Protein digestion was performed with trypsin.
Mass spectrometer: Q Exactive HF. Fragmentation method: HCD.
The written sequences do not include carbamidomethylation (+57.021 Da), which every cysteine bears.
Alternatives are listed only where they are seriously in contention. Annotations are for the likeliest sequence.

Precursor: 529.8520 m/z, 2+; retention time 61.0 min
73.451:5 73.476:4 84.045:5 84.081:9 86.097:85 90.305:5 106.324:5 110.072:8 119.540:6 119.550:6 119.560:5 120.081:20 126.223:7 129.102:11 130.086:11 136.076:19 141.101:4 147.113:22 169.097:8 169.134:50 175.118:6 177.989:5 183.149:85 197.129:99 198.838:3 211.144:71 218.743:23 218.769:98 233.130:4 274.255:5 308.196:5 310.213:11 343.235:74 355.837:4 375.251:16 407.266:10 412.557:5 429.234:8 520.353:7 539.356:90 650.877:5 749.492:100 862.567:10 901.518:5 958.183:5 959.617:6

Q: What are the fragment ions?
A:
147.113	y1 +K
343.235	y3 +PV
539.356	y5 +PV
749.492	y7 +PI
375.251	y7(2+)
862.567	y8 +L
197.129	b2 +VP
310.213	b3 +L
407.266	b4 +P
520.353	b5 +I
129.102	y1-H2O
130.086	y1-NH3
169.134	a2
183.149	int. PL-CO
211.144	int. PL
308.196	int. PLP
84.081	K-NH3 immonium
86.097	L/I immonium

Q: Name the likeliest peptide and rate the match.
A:
1. VPLPIPVPVK	secure, 99%

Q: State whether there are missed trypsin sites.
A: None.

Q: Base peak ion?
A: The peak at m/z 749.492 belongs to y7, i.e. the last 7 residues (PIPVPVK), charge 1+.

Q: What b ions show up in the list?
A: b2, b3, b4 and b5.